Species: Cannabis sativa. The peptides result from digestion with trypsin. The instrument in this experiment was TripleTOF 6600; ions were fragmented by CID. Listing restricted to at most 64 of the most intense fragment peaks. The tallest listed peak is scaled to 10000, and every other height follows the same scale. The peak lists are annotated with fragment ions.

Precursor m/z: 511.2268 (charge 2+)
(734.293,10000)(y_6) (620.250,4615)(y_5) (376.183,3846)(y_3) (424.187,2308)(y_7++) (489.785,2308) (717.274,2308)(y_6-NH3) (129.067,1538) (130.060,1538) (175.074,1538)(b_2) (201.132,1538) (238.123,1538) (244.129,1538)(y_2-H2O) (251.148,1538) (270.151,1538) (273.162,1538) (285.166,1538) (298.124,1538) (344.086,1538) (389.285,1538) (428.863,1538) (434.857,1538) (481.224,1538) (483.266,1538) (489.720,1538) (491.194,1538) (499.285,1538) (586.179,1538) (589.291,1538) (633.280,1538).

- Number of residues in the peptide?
  It contains 9 residues.

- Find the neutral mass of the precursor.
  Take the m/z, subtract 1.00728, multiply what remains by 2, and you get 1020.439 Da.

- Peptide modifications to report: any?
  Modifications to report: none.

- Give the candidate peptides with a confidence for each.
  {"SSLNEDNDK": "probable"}

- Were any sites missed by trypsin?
  Zero missed sites.

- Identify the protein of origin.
  Beta-fructofuranosidase (G4B88_022373, A0A7J6HY01), residues 491 to 499; the same sequence is also encoded elsewhere (other genes: 2).

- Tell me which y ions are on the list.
  y3, y5, y6 and y7.